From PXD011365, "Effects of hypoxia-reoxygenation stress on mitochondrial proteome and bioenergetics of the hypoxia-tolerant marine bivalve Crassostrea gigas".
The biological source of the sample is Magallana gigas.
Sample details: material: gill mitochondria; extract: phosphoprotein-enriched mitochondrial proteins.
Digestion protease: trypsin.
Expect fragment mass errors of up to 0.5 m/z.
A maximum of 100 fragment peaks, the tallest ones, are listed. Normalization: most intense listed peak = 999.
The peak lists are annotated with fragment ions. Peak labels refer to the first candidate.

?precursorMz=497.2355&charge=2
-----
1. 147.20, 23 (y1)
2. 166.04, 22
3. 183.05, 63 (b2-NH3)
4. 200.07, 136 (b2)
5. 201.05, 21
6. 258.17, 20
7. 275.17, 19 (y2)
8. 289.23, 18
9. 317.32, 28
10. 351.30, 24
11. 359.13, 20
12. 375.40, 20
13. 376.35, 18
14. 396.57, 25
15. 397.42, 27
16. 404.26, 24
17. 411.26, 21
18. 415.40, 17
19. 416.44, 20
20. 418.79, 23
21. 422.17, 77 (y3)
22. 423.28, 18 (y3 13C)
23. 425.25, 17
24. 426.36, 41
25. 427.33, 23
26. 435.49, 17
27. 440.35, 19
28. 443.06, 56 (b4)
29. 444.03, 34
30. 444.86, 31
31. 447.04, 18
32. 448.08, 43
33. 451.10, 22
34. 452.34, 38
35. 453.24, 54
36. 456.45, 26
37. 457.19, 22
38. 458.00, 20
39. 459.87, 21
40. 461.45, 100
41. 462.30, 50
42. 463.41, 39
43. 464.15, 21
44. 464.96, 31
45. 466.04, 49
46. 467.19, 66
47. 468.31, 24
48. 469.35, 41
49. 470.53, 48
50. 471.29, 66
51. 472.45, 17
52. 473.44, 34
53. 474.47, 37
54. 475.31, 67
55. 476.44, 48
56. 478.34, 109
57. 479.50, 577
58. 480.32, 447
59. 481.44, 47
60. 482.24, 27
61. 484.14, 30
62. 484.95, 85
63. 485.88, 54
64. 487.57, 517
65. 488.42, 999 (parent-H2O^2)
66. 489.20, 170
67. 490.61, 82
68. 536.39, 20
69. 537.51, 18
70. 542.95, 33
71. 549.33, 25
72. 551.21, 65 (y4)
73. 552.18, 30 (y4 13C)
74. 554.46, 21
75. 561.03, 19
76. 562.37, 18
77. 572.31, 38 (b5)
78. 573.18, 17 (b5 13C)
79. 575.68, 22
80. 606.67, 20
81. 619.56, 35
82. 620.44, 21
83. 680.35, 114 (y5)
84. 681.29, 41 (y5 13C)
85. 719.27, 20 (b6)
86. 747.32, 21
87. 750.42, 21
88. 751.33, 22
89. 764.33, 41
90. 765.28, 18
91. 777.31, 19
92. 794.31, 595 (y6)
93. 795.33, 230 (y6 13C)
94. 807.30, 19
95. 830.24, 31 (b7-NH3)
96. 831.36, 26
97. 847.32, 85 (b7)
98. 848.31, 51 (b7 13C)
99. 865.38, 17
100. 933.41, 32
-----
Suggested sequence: AQNEEFQK
Probability: 99%
Modifications: none | Mass error: +0.1 ppm | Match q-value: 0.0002 | Neutral mass: 992.456 Da